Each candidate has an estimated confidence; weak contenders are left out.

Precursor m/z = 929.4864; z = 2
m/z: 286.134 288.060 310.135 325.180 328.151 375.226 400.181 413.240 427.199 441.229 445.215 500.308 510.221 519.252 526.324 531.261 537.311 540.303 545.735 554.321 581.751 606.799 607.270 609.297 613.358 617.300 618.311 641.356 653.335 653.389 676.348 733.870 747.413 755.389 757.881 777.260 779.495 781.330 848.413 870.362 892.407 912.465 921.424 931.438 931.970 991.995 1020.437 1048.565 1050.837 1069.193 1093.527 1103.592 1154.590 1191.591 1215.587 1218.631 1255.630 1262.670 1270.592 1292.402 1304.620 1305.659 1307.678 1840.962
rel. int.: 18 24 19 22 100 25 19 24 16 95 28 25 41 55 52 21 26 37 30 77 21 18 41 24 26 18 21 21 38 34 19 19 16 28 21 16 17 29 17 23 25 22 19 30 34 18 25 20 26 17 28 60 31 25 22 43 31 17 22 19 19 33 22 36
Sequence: PTELLSNPQFIVDGATR (prob. 75%)
Precursor neutral mass: 1856.958 Da
Assigned peaks: b3-H2O at 310.135, b3 at 328.151, a4 at 413.240, b4 at 441.229, y5 at 519.252, a5 at 526.324, b5 at 554.321, a6 at 613.358, y6 at 618.311, b6 at 641.356, b7 at 755.389, y10 at 1103.592

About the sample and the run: In terms of species, the sample is from Homo sapiens. For digestion, trypsin was used. The experiment used timsTOF Pro as its mass spectrometer. Charge deconvolution was applied to those fragments whose charge was readable.